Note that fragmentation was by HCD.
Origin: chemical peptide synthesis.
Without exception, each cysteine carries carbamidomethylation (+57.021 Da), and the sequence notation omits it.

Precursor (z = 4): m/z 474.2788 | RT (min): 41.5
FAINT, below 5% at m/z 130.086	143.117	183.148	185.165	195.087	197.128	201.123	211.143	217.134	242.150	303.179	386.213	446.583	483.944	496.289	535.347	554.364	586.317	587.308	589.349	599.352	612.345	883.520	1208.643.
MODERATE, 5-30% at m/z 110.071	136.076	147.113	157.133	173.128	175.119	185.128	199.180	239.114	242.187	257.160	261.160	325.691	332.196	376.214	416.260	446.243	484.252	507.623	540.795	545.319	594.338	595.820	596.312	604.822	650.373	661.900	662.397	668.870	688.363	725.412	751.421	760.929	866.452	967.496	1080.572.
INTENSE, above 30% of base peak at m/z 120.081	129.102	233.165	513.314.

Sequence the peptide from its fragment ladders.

The precursor, m/z 474.2788 with charge state 4+, has neutral mass 1893.086 Da.

Beginning at water plus a proton (19.018), read the y ions from the C-terminus:
y1 175.119: +156.101 = R
y2 303.179: +128.060 = Q
y3 416.260: +113.081 = L/I
y4 513.314: +97.054 = P
y5 650.373: +137.059 = H
y6 751.421: +101.048 = T
y7 866.452: +115.031 = D
y8 967.496: +101.044 = T
y9 1080.572: +113.076 = L/I
y10 1208.643: +128.071 = Q
Last y ion to MH+: 685.45 = an unread stretch

From these steps alone: [gap 685.45]QLTDTHPLQR. Leu and Ile weigh the same, so both are written L.

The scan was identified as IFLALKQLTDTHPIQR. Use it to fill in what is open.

IFLALK weighs 685.453, for the gap of 685.45.
The peptide's calculated mass is 1893.084 Da.

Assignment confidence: 0.99
Peak assignments: 513.314 [y4], 233.165 [a2], 120.081 [imm F], 261.160 [b2], 110.071 [imm H], 596.312 [y10-NH3^2], 668.870 [y11^2], 376.214 [y6^2], 545.319 [y14^3], 175.119 [y1], 484.252 [y8^2], 239.114 [internal TH], 257.160 [y4^2], 967.496 [y8], 595.820 [y10-H2O^2], 157.133 [internal LA-CO], 185.128 [internal LA], 332.196 [internal FLA], 540.795 [y9^2], 650.373 [y5], 751.421 [y6], 594.338 [y15^3], 760.929 [y13^2], 507.623 [y13^3], 242.187 [internal LK], 1080.572 [y9], 725.412 [y12^2], 604.822 [y10^2], 325.691 [y5^2], 416.260 [y3], 866.452 [y7], 496.289 [y4-NH3], 1208.643 [y10], 303.179 [y2], 183.148 [internal PI-CO], 242.150 [internal QL], 483.944 [y12^3], 211.143 [internal PI]